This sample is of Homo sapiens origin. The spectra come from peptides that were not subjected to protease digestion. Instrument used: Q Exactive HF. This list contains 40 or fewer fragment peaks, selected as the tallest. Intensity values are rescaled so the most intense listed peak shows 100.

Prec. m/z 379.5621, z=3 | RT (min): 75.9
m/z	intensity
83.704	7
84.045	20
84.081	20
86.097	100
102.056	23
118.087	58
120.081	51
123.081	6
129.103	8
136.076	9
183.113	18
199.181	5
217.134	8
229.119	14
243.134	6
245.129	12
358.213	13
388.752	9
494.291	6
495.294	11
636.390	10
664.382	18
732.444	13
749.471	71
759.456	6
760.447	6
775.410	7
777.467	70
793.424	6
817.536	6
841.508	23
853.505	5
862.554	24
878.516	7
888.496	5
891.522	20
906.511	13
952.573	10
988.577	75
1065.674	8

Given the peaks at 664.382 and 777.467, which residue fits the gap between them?
A difference of 113.085 is observed; it matches leucine or isoleucine (L/I), residue mass 113.084.

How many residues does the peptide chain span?
Its length is 9 residues.

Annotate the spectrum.
118.087 y1 +V, 129.103 b2 2+ +KK, 664.382 b5 +YPF, 777.467 b6 +I, 229.119 y2-H2O, 759.456 b6-H2O, 760.447 b6-NH3, 636.390 a5, 749.471 a6, 217.134 int(PF-CO), 243.134 int(LE), 245.129 int(PF), 358.213 int(PFI), 84.045 E-H2O immonium, 84.081 K-NH3 immonium, 86.097 L/I immonium, 102.056 E immonium, 120.081 F immonium, 136.076 Y immonium

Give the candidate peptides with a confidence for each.
1. KKYPFILEV, probability 99%